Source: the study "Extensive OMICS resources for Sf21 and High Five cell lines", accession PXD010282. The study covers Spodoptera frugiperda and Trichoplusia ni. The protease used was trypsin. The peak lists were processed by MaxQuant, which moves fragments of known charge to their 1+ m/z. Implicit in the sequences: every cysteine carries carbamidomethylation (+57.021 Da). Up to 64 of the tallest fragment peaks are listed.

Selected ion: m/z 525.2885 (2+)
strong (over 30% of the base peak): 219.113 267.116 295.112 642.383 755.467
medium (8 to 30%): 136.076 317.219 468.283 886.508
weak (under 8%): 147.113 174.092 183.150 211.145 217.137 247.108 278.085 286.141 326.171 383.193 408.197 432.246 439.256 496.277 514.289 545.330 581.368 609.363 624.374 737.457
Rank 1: YMLPLDGLK
P(correct): 99%
Formula: C49H80N10O13S
Precursor mass error: -0.2 ppm
Matched intensity: 86%
Bonds covered: 7 of 8
Ions assigned:
y6 642.383
a2 267.116
y7 755.467
b2 295.112
immonium Y 136.076
y8 886.508
y3 317.219
internal-PLDGL 496.277
y4 432.246
internal-PLDG 383.193
y5 545.330
internal-PLD 326.171
y7-H2O 737.457
y6-H2O 624.374
y1 147.113
internal-LP-CO 183.150
internal-LP 211.145
internal-LPLD 439.256
b3 408.197
internal-LDG 286.141